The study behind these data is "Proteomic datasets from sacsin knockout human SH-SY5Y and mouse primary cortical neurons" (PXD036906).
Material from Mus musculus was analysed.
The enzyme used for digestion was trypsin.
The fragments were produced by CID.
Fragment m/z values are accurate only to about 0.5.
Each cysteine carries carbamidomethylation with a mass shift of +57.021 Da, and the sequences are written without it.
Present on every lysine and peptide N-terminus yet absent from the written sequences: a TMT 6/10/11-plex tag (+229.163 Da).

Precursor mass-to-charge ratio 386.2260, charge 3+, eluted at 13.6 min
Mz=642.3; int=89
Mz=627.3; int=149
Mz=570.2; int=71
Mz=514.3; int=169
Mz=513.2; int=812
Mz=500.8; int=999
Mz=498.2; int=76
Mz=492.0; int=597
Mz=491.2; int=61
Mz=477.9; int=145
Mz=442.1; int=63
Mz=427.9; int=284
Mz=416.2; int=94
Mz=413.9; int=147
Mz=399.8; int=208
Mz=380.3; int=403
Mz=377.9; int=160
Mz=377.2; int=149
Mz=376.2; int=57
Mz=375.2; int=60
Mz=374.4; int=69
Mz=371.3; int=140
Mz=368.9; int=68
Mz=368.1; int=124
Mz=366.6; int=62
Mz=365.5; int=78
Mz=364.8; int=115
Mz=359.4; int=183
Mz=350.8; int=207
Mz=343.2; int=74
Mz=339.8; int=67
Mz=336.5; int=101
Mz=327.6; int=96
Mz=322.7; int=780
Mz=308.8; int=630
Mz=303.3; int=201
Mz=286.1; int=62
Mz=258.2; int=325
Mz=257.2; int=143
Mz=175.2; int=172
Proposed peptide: EREPIQR
Match probability: 99%
Intensity explained: 55%; Cleavages seen: 6 of 6; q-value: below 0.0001; From protein: Biorientation of chromosomes in cell division protein 1-like 1 (Bod1l, E9Q6J5); Position in protein: 1215-1221; Species: Mus musculus; Residues whose order the peaks leave open: none
What each peak is: 513.2 y4, 322.7 b3++, 492.0 b6++, 380.3 precursor-H2O+++, 258.2 b2++, 427.9 b5++, 399.8 y6++, 303.3 y2, 359.4 b1, 175.2 y1, 514.3 y4 isotope, 257.2 y4++, 371.3 b4++, 416.2 y3, 642.3 y5, 286.1 y2-NH3